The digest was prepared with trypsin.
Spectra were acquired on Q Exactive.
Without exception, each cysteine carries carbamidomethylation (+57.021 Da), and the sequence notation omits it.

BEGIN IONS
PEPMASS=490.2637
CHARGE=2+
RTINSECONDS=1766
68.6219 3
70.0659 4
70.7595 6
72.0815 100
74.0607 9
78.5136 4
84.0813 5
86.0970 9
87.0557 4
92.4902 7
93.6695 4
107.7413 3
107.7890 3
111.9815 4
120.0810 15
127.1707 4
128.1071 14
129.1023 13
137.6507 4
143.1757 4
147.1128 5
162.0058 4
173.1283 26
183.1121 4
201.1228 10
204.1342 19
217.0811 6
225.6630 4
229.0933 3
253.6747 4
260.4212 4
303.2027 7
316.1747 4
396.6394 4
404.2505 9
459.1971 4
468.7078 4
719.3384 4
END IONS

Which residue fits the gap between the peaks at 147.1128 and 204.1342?
It works out to 57.0214, which fits glycine (G) (residue mass 57.0215).

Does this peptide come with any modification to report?
No modification to report.

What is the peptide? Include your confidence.
VTNNFTVGK
Certainty: 0.99

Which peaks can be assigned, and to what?
mz,ion
72.0815,V immonium
173.1283,a2
204.1342,y2
120.0810,F immonium
129.1023,y1-H2O
201.1228,b2
74.0607,T immonium
404.2505,y4
303.2027,y3
84.0813,K-NH3 immonium
147.1128,y1
87.0557,N immonium
183.1121,b2-H2O
229.0933,internal NN

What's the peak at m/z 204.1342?
At m/z 204.1342: y2, corresponding to the last 2 residues (GK), charge 1+.

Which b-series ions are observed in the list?
b2.

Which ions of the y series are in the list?
y1, y2, y3 and y4.